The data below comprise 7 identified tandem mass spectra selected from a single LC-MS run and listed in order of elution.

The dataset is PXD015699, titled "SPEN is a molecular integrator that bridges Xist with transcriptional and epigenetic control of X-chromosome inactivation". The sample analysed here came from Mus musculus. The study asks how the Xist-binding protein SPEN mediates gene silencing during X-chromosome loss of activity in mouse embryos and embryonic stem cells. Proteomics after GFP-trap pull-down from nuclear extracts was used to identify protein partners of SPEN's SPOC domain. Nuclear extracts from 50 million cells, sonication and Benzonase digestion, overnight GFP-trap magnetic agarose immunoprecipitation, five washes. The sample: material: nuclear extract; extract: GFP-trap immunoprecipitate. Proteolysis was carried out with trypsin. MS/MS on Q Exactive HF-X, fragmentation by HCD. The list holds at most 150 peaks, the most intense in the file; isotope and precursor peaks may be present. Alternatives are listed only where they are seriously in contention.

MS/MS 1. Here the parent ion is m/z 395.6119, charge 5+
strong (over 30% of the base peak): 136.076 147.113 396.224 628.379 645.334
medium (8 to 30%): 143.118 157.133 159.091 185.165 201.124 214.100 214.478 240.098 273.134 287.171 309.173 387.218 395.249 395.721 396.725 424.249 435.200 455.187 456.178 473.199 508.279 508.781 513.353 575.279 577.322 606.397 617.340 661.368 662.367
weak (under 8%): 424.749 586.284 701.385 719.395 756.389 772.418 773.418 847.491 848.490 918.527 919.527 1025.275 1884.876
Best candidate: QQTDIAVNWAGGLHHAKK [90%]
Molecular formula: C87H136N28O25
Monoisotopic mass: 1973.0231 Da
Error: -0.0 ppm
Cleavages seen: 6 of 17
Source protein: Histone deacetylase 1 (Hdac1, O09106)
What each peak is: y1 at 147.113, imm. W at 159.091, y8++ at 424.249, b4-H2O at 455.187, b2-NH3 at 240.098, b4 at 473.199, b4-NH3 at 456.178, y8++ isotope at 424.749, y9 at 918.527, y8 at 847.491, b5 at 586.284, y8 isotope at 848.490, y9 isotope at 919.527, b7 at 756.389

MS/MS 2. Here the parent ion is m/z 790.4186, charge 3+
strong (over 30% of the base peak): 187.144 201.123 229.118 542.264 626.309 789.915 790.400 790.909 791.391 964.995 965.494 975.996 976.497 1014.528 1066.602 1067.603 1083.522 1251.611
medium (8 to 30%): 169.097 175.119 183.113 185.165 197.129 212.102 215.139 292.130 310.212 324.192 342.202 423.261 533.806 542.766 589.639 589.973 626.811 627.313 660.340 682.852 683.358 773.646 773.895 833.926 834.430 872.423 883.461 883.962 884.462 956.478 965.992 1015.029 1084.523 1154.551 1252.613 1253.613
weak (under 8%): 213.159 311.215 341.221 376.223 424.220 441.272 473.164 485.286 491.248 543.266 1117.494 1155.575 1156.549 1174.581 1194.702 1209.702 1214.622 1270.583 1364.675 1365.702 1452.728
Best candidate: EVIVYVDDNQKPPVGEGLNRK [90%]
Molecular formula: C104H169N29O34
Monoisotopic mass: 2368.2387 Da
Error: -2.0 ppm
Cleavages seen: 8 of 20
Source protein: Nuclear pore complex protein Nup98-Nup96 (Nup98, Q6PFD9)
What each peak is: y10 at 1066.602, y17++ isotope at 965.494, y17++ at 964.995, b2 at 229.118, a2 at 201.123, y10 isotope at 1067.603, y18++ at 1014.528, y16++ isotope at 883.962, y18++ isotope at 1015.029, y16++ at 883.461, b3 at 342.202, y16++ 2nd isotope at 884.462, y15++ at 833.926, internal PV at 197.129, y17++ 2nd isotope at 965.992, y15++ isotope at 834.430, b3-H2O at 324.192, y10++ at 533.806, y17-NH3++ at 956.478, internal VI-CO at 185.165, b4-H2O at 423.261, internal VI at 213.159, b4 at 441.272, y11 at 1194.702, internal DDNQ at 473.164, internal IVY at 376.223, y9++ at 485.286

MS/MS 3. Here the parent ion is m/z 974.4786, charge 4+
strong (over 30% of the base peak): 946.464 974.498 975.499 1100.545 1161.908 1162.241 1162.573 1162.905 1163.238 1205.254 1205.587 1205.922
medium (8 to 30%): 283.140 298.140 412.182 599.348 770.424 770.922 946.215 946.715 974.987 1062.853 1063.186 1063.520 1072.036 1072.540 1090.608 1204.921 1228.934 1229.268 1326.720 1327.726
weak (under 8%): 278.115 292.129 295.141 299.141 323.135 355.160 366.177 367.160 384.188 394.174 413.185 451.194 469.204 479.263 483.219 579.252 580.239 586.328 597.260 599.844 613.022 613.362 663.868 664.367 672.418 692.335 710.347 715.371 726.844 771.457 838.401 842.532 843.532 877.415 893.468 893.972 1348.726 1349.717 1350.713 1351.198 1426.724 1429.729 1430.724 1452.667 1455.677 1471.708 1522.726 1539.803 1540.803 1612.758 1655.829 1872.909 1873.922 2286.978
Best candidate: GGPAEGQLQENDRVAMVNGVSMDNVEHAFAVQQLRK [90%]
Molecular formula: C163H264N52O55S2
Monoisotopic mass: 3893.8901 Da
Error: -1.2 ppm
Cleavages seen: 15 of 35
Source protein: Tight junction protein 1 (Tjp1, P39447)
What each peak is: y31+++ isotope at 1162.241, y31+++ 2nd isotope at 1162.573, y31+++ 3rd isotope at 1162.905, y31+++ at 1161.908, y32+++ 2nd isotope at 1205.587, y32+++ isotope at 1205.254, y32+++ 3rd isotope at 1205.922, y32+++ at 1204.921, y19++ isotope at 1072.540, b5 at 412.182, y19++ at 1072.036, b4 at 283.140, internal PAE at 298.140, y13++ at 770.424, y13++ isotope at 770.922, y11 at 1326.720, y10++ at 599.348, y11 isotope at 1327.726, b5-H2O at 394.174, y7 at 842.532, b8 at 710.347, y5 at 672.418, y15++ at 893.468, a5 at 384.188, internal VEH at 366.177, y10++ isotope at 599.844, b7 at 597.260, internal GPAE at 355.160, y7 isotope at 843.532, y11++ at 663.868, y15++ isotope at 893.972, b7-H2O at 579.252, b9 at 838.401, b7-NH3 at 580.239, b8-H2O at 692.335, b5 isotope at 413.185, b6 at 469.204, y16 at 1872.909, b6-H2O at 451.194, b15 at 1522.726, y16 isotope at 1873.922, y11++ isotope at 664.367, internal PAEGQ at 483.219, internal PAE isotope at 299.141

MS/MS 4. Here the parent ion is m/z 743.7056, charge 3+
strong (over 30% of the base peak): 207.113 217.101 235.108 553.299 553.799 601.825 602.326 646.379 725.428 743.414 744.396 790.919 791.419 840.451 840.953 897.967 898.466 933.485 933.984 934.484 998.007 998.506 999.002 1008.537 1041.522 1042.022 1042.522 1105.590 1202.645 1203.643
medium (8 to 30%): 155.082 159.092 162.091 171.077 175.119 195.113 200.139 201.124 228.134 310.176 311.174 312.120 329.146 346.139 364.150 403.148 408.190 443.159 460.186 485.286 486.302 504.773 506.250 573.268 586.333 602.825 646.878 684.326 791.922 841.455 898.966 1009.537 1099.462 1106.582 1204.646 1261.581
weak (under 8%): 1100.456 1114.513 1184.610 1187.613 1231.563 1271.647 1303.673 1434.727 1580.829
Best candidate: FSEADVSSDLRKEVENLYK [90%]
Molecular formula: C97H153N25O35
Monoisotopic mass: 2228.0961 Da
Error: -0.5 ppm
Cleavages seen: 8 of 18
Source protein: Histone PARylation factor 1 (Hpf1, Q8CFE2)
What each peak is: y16++ at 933.485, y15++ isotope at 898.466, y16++ isotope at 933.984, y18++ at 1041.522, a2 at 207.113, y17++ isotope at 998.506, y18++ isotope at 1042.022, y15++ at 897.967, y13++ at 790.919, y17++ at 998.007, y13++ isotope at 791.419, b2 at 235.108, y14++ at 840.451, y14++ isotope at 840.953, y18++ 2nd isotope at 1042.522, y16++ 2nd isotope at 934.484, y17++ 2nd isotope at 999.002, y10++ at 646.379, b3-H2O at 346.139, y15++ 2nd isotope at 898.966, internal NL-CO at 200.139, y2 at 310.176, internal NL at 228.134, y14++ 2nd isotope at 841.455, y13++ 2nd isotope at 791.922, y10++ isotope at 646.878, b3 at 364.150, internal SEAD at 403.148, y13 at 1580.829

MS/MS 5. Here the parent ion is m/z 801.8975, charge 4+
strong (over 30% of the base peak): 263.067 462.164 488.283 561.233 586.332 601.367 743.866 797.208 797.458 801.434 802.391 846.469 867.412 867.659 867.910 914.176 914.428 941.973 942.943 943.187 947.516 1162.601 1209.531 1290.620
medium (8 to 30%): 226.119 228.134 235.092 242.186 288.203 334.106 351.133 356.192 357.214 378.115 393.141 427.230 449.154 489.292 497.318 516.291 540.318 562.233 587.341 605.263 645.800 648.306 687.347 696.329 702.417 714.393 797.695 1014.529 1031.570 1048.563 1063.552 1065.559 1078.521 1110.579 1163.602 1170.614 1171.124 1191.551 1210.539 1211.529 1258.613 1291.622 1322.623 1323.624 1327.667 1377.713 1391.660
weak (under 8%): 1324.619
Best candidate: MMDAIKGTMTEIYNDLSKNTTGSTIAEIR [90%]
Molecular formula: C134H226N36O48S3
Monoisotopic mass: 3203.5512 Da
Error: +3.0 ppm
Cleavages seen: 13 of 28
Source protein: Protein kinase C binding protein 1 (Zmynd8, Q80Y82)
What each peak is: y8 at 846.469, y4 at 488.283, b16++ at 914.428, b11 at 1209.531, y17++ at 941.973, y9 at 947.516, y11 at 1162.601, y5 at 601.367, y2 at 288.203, b11 isotope at 1210.539, b12 at 1322.623, y6 at 702.417, y10 at 1048.563, a2 at 235.092, y11 isotope at 1163.602, b4 at 449.154, b12 isotope at 1323.624, internal YND at 393.141, b11++ at 605.263, b3 at 378.115, b12 2nd isotope at 1324.619

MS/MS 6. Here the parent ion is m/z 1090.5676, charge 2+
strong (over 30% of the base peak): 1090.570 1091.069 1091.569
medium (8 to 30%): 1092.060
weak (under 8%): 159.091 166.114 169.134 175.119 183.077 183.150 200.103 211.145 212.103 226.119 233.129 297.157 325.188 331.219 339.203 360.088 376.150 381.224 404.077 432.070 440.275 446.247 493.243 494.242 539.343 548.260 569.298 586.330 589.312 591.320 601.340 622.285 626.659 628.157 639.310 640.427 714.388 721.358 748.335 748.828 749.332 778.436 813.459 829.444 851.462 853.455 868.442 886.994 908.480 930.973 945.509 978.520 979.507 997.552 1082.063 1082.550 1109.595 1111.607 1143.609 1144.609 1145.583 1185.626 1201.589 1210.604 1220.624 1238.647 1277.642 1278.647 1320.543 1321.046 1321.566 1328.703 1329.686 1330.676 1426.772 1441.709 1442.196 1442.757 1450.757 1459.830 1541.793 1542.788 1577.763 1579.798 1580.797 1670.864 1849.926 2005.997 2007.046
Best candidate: (pyro)-QLREEVLGELSNVEQAAGVR [99%]
Molecular formula: C92H154N28O33
Monoisotopic mass: 2179.1233 Da
Error: -1.2 ppm
Cleavages seen: 13 of 19
Source protein: Twinkle mtDNA helicase (Twnk, Q8CIW5)
What each peak is: prec++ isotope at 1091.069, prec++ at 1090.570, prec++ 2nd isotope at 1091.569, y1 at 175.119, prec-NH3++ at 1082.063, y6 at 601.340, internal AAG at 200.103, y11 at 1143.609, y14 at 1442.757, y13 at 1329.686, b5 at 639.310, y18++ at 978.520, b14 at 1579.798, b5-NH3 at 622.285, b14 isotope at 1580.797, y11 isotope at 1144.609, b19 at 2005.997, b6-NH3 at 721.358, b11-NH3 at 1220.624, y16 at 1670.864, b13 at 1450.757, b3 at 381.224, y8 at 829.444, b7 at 851.462, b17 at 1849.926, b8 at 908.480, b4-NH3 at 493.243

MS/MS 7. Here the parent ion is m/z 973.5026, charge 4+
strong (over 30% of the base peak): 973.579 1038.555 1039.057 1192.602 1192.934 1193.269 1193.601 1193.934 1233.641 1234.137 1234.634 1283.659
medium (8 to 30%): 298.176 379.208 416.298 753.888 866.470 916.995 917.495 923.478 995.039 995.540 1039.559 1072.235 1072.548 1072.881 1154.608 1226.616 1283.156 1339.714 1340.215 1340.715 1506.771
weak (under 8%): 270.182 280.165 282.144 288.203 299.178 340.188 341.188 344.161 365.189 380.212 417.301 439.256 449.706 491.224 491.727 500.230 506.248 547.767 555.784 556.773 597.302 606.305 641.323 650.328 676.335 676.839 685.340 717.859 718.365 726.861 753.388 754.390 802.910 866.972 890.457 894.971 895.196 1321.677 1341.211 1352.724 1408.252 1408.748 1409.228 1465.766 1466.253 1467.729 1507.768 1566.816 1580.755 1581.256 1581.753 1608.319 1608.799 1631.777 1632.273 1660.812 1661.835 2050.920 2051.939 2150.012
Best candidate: LTTPTYGDLNHLVSATMSGVTTCLRFPGQLNADLRK [90%]
Molecular formula: C169H276N48O53S2
Monoisotopic mass: 3889.9819 Da
Error: -0.1 ppm
Cleavages seen: 13 of 35
What each peak is: y33+++ isotope at 1192.934, y33+++ 2nd isotope at 1193.269, y33+++ 3rd isotope at 1193.601, y33+++ at 1192.602, y23++ isotope at 1234.137, y24++ isotope at 1283.659, y19++ isotope at 1039.057, y23++ at 1233.641, y19++ at 1038.555, y23++ 2nd isotope at 1234.634, y3 at 416.298, b3-H2O at 298.176, y24++ at 1283.156, y16++ isotope at 917.495, y16++ at 916.995, y18++ isotope at 995.540, y18++ at 995.039, y21++ at 1154.608, y19++ 2nd isotope at 1039.559, y25++ at 1339.714, y25++ isotope at 1340.215, y25++ 2nd isotope at 1340.715, y15++ at 866.470, y30+++ at 1072.235, y15++ isotope at 866.972, y26++ isotope at 1408.748, y3 isotope at 417.301, b3-H2O isotope at 299.178, b28++ at 1467.729, y25++ 3rd isotope at 1341.211, y26++ at 1408.252